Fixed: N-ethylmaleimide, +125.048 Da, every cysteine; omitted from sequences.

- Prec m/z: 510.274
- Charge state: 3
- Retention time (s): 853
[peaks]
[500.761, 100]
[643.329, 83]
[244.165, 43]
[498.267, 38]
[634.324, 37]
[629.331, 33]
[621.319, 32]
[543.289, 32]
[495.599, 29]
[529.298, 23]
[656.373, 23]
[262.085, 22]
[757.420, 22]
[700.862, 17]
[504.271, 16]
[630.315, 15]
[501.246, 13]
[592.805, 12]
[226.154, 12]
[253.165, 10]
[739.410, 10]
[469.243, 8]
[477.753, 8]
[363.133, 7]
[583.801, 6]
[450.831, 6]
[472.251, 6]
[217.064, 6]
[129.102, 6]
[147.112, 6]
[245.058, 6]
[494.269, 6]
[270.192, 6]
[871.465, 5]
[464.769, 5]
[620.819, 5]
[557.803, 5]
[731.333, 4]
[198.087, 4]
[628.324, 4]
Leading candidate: LRPSTSSRDPSTPK (highly likely)
Calculated monoisotopic mass: 1527.8005 Da
Order taken from the database: L1-R2, P3-D9, P10-S11
Peak labels:
129.10: y1-H2O
147.11: y1
226.15: y2-H2O
244.17: y2
253.17: b2-NH3
270.19: b2
500.76: b9 2+
504.27: p-H2O 3+
529.30: y5
583.80: b11-H2O 2+
592.81: b11 2+
630.32: y12 2+
634.32: b12-H2O 2+
643.33: b12 2+
Likely co-fragmented peptide: M[Oxidation]NTIANNPK, charge 2, m/z 509.75; its peaks: b2 262.09, b3 363.13, y4 472.25, y5 543.29, y6 656.37, y7 757.42, y8 871.47

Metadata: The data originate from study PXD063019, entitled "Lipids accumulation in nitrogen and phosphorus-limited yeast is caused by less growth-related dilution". Organisms in this study: Yarrowia lipolytica and Rhodotorula toruloides. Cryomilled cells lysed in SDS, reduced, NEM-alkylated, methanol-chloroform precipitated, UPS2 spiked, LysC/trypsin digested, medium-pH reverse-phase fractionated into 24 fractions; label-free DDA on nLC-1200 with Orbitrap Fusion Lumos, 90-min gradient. Sample conditions: strain: IFO0880; material: cells; method: label-free data-dependent acquisition, Orbitrap Fusion Lumos. Digested with trypsin. The fragmentation method was HCD.